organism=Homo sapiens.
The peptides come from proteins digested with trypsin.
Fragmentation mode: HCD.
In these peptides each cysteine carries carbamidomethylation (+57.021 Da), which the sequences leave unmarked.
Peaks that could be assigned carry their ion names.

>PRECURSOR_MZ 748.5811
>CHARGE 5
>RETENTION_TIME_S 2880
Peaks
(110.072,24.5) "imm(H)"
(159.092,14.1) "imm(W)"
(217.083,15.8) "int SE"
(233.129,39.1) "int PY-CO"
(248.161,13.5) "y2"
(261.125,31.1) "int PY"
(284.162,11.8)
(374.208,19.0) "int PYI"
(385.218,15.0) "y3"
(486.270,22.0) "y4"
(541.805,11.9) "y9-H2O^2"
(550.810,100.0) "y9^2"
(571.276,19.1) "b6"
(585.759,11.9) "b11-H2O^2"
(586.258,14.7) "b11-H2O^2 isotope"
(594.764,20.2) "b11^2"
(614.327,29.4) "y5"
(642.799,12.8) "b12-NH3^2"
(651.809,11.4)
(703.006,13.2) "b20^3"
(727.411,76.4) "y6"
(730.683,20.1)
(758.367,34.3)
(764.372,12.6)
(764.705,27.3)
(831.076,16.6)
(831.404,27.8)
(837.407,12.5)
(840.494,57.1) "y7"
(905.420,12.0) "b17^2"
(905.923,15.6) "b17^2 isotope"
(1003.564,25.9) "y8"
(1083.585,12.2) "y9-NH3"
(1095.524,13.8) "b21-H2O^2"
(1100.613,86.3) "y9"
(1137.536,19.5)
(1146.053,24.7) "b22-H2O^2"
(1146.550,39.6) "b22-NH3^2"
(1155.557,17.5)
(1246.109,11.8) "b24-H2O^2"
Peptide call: PAHGAHWTENSLGNSLHPTVTTISEPYIIQTHTK picked at isotope +1
Probability: 0.75
Not ruled out: PAHGAHWTENSLGN(+0.98)SLHPTVTTISEPYIIQTHTK - 0.10
Either deamidation, or the instrument picked a heavier isotope.
From protein: Leucine-rich repeat-containing protein 4 (LRRC4, Q9HBW1)
Protein's organism: Homo sapiens